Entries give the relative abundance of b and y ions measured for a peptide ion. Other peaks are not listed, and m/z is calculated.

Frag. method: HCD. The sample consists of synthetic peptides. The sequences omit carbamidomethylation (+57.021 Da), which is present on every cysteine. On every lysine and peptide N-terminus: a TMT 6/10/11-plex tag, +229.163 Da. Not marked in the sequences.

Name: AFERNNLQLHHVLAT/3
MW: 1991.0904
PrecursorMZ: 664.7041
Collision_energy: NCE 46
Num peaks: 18
120.066 4 y1
191.103 2 y2
301.207 8 b1
367.213 3 b4^2
424.235 2 b5^2
448.276 6 b2
481.256 16 b6^2
537.798 16 b7^2
577.318 7 b3
601.828 100 b8^2
658.370 24 b9^2
726.899 7 b10^2
733.419 3 b4
847.462 1 b5
961.505 2 b6
1074.589 5 b7
1202.648 11 b8
1315.732 6 b9

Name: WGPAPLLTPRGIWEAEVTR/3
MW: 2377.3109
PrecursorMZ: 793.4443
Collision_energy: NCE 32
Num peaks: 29
175.119 53 y1
276.167 5 y2
375.235 44 y3
416.250 60 b1
473.271 39 b2
575.315 43 y5
641.361 57 b4
657.352 17 y11^2
659.895 18 b10^2
688.406 4 b11^2
704.357 9 y6
707.875 5 y12^2
744.948 9 b12^2
764.418 8 y13^2
837.988 11 b13^2
851.498 35 b6
869.486 19 y15^2
890.437 11 y7
902.509 50 b14^2
905.005 5 y16^2
938.028 13 b15^2
953.531 43 y17^2
964.582 15 b7
982.042 100 y18^2
1002.549 69 b16^2
1052.083 17 b17^2
1060.542 18 y9
1065.629 15 b8
1102.607 26 b18^2

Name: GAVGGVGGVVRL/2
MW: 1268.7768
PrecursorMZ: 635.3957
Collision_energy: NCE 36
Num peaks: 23
132.102 2 y1
287.192 39 b1
288.203 15 y2
358.229 80 b2
387.271 9 y3
457.297 56 b3
486.340 3 y4
492.303 2 y11^2
514.319 18 b4
543.361 7 y5
569.848 83 b11^2
571.340 44 b5
600.383 20 y6
670.409 41 b6
699.451 8 y7
727.430 21 b7
756.473 13 y8
784.451 100 b8
813.494 58 y9
883.520 69 b9
912.562 33 y10
982.588 22 b10
983.600 32 y11